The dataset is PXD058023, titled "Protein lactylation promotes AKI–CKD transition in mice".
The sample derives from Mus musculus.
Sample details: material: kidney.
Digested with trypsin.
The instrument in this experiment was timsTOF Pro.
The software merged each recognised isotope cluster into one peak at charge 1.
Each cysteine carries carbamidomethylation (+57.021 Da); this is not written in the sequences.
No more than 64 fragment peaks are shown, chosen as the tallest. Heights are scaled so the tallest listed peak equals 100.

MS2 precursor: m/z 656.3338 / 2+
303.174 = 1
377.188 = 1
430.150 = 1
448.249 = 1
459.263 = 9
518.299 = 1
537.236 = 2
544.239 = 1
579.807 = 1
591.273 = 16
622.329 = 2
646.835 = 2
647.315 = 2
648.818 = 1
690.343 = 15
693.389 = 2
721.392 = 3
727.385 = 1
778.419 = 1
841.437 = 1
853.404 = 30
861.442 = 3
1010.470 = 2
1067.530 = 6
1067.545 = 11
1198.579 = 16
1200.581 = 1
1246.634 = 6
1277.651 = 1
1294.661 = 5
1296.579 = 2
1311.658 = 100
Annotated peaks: b3 (459.263), y6 (591.273), b4 (622.329), y7 (690.343), b5 (721.392), b6 (778.419), y8 (853.404), y9 (1067.530), y10 (1198.579), parent (1311.658)
Peptide candidates: {"IMK[hydroxyisobutyryl]YVGGTNDK": 0.90}
Theoretical neutral mass: 1310.6540 Da; Precursor error: -0.8 ppm; Explained intensity: 80%; Cleavages seen: 6 of 10; Protein's organism: Mus musculus; Measured neutral mass: 1310.653 Da; Order not shown by the fragments: G7-K11